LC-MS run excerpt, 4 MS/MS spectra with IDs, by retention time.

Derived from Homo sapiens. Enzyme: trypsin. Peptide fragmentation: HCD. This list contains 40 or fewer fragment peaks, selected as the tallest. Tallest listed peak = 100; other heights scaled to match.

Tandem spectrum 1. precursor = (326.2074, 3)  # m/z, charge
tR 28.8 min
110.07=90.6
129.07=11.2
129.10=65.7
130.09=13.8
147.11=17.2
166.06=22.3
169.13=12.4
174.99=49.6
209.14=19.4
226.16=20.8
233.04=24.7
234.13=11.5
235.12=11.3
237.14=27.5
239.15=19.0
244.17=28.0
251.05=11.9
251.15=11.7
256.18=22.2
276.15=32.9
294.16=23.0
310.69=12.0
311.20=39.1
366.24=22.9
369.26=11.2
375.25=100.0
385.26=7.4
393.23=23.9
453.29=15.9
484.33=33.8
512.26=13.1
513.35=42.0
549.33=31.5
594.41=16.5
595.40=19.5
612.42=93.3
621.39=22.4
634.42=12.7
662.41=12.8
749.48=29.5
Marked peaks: 147.11 -> y1, 244.17 -> y2, 513.35 -> y4, 612.42 -> y5, 749.48 -> y6, 375.25 -> y6++, 453.29 -> y8++, 129.07 -> b2, 310.69 -> b6++, 129.10 -> y1-H2O, 130.09 -> y1-NH3, 226.16 -> y2-H2O, 595.40 -> y5-NH3, 209.14 -> internal VH-CO, 237.14 -> internal VH, 256.18 -> internal VR, 294.16 -> internal GVH, 369.26 -> internal VRI, 110.07 -> Imm-H
Putative peptide: AGVHVRIPK
Conf.: 0.99

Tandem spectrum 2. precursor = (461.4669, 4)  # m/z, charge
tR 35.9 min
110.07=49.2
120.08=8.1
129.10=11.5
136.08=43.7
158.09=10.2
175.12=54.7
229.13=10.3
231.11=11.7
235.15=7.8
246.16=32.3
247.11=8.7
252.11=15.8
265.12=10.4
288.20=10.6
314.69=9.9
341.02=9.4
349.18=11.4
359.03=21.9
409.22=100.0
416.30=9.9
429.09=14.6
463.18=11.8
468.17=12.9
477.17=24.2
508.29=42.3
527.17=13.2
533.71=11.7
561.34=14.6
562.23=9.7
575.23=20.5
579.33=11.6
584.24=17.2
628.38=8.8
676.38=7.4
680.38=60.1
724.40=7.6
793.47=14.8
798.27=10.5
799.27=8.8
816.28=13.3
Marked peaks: 175.12 -> y1, 246.16 -> y2, 409.22 -> y3, 508.29 -> y4, 579.33 -> y5, 676.38 -> y6, 252.11 -> b2, 527.17 -> b4, 816.28 -> b7, 477.17 -> b8++, 533.71 -> b9++, 584.24 -> b10++, 158.09 -> y1-NH3, 229.13 -> y2-NH3, 798.27 -> b7-H2O, 468.17 -> b8-H2O++, 575.23 -> b10-H2O++, 110.07 -> Imm-H, 136.08 -> Imm-Y
Putative peptide: HNN(+0.98)C(+57.02)MASHLTPAVYAR
Conf.: 0.95

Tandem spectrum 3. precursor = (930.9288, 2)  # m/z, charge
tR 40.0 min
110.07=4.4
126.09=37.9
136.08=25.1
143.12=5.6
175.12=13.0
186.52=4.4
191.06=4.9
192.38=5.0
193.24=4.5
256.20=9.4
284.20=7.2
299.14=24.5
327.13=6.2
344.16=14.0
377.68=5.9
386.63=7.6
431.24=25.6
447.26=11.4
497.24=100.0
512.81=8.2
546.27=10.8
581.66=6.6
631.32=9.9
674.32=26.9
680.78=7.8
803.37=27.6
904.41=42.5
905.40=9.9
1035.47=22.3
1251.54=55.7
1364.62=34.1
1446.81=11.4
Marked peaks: 175.12 -> y1, 431.24 -> y3, 546.27 -> y4, 674.32 -> y5, 803.37 -> y6, 904.41 -> y7, 1035.47 -> y8, 1251.54 -> y10, 1364.62 -> y11, 497.24 -> b3, 136.08 -> Imm-Y
Putative peptide: (+42.01)-YYKLSEMTEQDQQR
Conf.: 0.98

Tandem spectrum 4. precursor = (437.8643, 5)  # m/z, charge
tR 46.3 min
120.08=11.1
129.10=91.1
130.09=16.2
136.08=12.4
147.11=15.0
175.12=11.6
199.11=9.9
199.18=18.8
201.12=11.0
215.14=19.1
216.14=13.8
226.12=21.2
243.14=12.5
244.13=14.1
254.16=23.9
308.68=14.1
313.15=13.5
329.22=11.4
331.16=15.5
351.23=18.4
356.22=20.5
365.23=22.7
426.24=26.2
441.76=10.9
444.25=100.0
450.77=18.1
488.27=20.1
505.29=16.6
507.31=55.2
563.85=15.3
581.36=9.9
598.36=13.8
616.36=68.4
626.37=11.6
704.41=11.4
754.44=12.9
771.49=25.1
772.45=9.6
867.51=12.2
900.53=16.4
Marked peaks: 147.11 -> y1, 771.49 -> y6, 900.53 -> y7, 450.77 -> y7++, 507.31 -> y8++, 563.85 -> y9++, 581.36 -> y14+++, 201.12 -> b2, 329.22 -> b3, 444.25 -> b4, 129.10 -> y1-H2O, 130.09 -> y1-NH3, 441.76 -> y7-H2O++, 426.24 -> b4-H2O, 313.15 -> internal SKD-H2O, 331.16 -> internal SKD, 356.22 -> internal ILE, 488.27 -> internal PRFS, 616.36 -> internal PRFSK, 120.08 -> Imm-F
Putative peptide: LSKDPRFSKILENLRLQK
Conf.: 0.90